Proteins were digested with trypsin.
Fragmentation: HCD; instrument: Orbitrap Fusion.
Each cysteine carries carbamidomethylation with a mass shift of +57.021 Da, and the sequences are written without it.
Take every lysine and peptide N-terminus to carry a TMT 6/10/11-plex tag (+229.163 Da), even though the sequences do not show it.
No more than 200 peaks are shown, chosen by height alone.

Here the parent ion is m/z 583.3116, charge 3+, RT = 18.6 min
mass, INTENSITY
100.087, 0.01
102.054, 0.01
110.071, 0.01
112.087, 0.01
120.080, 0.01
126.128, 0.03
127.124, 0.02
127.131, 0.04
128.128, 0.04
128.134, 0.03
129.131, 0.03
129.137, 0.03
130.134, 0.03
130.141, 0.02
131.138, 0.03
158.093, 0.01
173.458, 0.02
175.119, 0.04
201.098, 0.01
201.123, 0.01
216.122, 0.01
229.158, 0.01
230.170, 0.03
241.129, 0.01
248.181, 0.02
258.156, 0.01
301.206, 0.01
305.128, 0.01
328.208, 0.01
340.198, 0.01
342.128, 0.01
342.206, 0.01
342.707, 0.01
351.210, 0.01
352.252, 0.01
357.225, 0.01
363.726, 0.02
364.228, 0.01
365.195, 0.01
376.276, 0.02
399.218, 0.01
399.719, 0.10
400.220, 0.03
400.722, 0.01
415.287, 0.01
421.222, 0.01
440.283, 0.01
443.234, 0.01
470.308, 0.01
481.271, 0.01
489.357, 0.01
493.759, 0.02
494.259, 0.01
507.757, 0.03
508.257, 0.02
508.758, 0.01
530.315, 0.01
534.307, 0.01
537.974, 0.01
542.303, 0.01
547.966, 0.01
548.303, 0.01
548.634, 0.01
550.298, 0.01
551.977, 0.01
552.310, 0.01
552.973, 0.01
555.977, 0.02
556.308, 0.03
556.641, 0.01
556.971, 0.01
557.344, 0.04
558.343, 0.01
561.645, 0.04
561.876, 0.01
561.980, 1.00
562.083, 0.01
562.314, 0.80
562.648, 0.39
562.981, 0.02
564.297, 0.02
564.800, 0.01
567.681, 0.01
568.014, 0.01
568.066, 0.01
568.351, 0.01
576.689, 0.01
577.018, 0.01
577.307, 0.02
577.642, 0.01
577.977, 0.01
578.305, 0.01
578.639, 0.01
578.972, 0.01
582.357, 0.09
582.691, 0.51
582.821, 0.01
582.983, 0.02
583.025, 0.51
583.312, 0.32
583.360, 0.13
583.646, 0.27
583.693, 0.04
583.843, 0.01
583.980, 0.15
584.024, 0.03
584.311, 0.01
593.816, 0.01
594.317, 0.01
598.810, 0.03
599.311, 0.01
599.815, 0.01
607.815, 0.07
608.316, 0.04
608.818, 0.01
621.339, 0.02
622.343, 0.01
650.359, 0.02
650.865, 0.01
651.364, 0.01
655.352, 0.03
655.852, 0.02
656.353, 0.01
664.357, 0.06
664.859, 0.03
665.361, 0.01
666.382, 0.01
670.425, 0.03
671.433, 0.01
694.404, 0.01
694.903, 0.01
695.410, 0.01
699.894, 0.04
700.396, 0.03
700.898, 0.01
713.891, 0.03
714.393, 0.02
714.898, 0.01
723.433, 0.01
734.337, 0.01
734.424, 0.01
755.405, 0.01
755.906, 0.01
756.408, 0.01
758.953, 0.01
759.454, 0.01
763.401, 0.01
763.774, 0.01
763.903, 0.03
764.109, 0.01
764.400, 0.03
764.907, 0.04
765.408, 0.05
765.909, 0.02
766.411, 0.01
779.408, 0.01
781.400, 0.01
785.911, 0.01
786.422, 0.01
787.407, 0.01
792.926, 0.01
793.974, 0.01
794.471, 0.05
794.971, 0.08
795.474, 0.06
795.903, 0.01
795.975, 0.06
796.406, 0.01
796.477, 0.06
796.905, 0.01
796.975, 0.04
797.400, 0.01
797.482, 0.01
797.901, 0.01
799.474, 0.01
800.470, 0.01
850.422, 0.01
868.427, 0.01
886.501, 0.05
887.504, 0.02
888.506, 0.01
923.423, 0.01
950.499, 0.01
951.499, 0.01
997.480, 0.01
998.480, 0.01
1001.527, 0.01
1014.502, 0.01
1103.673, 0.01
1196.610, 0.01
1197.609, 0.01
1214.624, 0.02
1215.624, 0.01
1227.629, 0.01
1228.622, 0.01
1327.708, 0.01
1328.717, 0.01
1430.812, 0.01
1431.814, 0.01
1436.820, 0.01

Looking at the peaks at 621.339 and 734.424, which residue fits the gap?
Taking the difference yields 113.085, in agreement with leucine or isoleucine (L/I), residue mass 113.084.

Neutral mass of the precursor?
1746.913 Da = 3 × (m/z − 1.00728).

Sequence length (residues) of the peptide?
13 residues.

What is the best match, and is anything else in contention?
ARPEDSELSIVM(+15.99)R [99%]

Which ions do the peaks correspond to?
561.980 (precursor-CH4SO+++), 562.314 (precursor-CH4SO+++ M+1), 562.648 (precursor-CH4SO+++ M+2), 583.312 (precursor+++), 583.646 (precursor+++ M+1), 583.980 (precursor+++ M+2), 399.719 (b5++), 607.815 (b9++), 664.357 (b10++), 886.501 (y8-CH4SO+), 608.316 (b9++ M+1), 127.131 (reporter ion), 175.119 (y1+), 128.128 (reporter ion), 557.344 (y5-CH4SO+), 129.131 (reporter ion), 131.138 (reporter ion), 129.137 (reporter ion), 400.220 (b5++ M+1), 664.859 (b10++ M+1), 507.757 (b7++), 230.170 (cleaved tag), 655.352 (b10-H2O++), 130.134 (reporter ion), 713.891 (b11++), 128.134 (reporter ion), 670.425 (y6-CH4SO+), 126.128 (reporter ion), 598.810 (b9-H2O++), 130.141 (reporter ion), 887.504 (y8-CH4SO+ M+1), 714.393 (b11++ M+1), 127.124 (reporter ion), 564.297 (b8++), 562.981 (precursor-CH4SO+++ M+3), 577.307 (precursor-H2O+++), 621.339 (y5+), 655.852 (b10-H2O++ M+1), 1214.624 (b9+), 508.257 (b7++ M+1), 440.283 (b2-NH3+), 997.480 (b7-NH3+), 734.424 (y6+), 608.818 (b9++ M+2), 950.499 (y8+), 558.343 (y5-CH4SO+ M+1), 781.400 (b5-NH3+), 229.158 (b2++), 357.225 (y3-CH4SO+), 342.206 (b4++), 665.361 (b10++ M+2), 577.642 (precursor-H2O+++ M+1), 564.800 (b8++ M+1), 599.311 (b9-H2O++ M+1), 1001.527 (y9-CH4SO+), 470.308 (y4-CH4SO+), 577.977 (precursor-H2O+++ M+2), 305.128 (y2-NH3+), 951.499 (y8+ M+1), 1014.502 (b7+), 1215.624 (b9+ M+1), 158.093 (y1-NH3+), 443.234 (b6++), 998.480 (b7-NH3+ M+1), 666.382 (b4-NH3+), 400.722 (b5++ M+2), 584.311 (precursor+++ M+3), 102.054 (immonium E), 112.087 (immonium R-NH3), 421.222 (y3+), 671.433 (y6-CH4SO+ M+1), 656.353 (b10-H2O++ M+2), 714.898 (b11++ M+2), 1196.610 (b9-H2O+), 1227.629 (y11-CH4SO+), 1327.708 (b10+), 787.407 (b12++), 508.758 (b7++ M+2), 888.506 (y8-CH4SO+ M+2), 622.343 (y5+ M+1), 258.156 (y2-CH4SO+), 1197.609 (b9-H2O+ M+1), 1328.717 (b10+ M+1), 301.206 (b1+), 342.707 (b4++ M+1), 599.815 (b9-H2O++ M+2), 342.128 (int(PED)), 534.307 (y4+)